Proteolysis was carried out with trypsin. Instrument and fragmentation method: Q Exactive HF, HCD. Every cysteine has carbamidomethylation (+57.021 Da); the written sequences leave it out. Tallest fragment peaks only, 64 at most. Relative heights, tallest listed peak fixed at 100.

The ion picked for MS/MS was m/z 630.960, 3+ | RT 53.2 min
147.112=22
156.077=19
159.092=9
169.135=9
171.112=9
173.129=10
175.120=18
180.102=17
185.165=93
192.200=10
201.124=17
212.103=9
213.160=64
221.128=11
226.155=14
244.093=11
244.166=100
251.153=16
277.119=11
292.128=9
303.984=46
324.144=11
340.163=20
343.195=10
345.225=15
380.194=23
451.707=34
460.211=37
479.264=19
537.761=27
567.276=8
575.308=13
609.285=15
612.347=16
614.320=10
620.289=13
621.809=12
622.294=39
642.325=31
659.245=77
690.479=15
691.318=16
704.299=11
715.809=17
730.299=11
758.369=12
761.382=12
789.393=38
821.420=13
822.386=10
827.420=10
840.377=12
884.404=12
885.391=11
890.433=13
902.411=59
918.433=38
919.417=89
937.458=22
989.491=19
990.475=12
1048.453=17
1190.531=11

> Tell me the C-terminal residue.
Residue: lysine (K).

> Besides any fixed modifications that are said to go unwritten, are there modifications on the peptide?
None to report.

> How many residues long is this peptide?
Its length is 16 residues.

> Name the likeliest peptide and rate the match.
{"LHEVYFEAPTCQGDPK": "99%"}

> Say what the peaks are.
y1 at 147.112; y3++ at 180.102; y2-H2O at 226.155; y2 at 244.166; b2 at 251.153; b3 at 380.194; y8++ at 451.707; b4 at 479.264; b5 at 642.325; internal PTCQGD at 659.245; y6 at 704.299; b6 at 789.393; y8-H2O at 884.404; y8-NH3 at 885.391; y8 at 902.411; b7 at 918.433; b8 at 989.491

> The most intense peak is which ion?
The signal at m/z 244.166 is annotated y2: the last 2 residues (PK), charge 1+.

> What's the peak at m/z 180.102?
mz=180.102; ion=y3++; description=the last 3 residues (DPK), charge 2+

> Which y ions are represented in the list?
y1, y2, y3, y6 and y8.

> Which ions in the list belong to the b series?
b2, b3, b4, b5, b6, b7 and b8.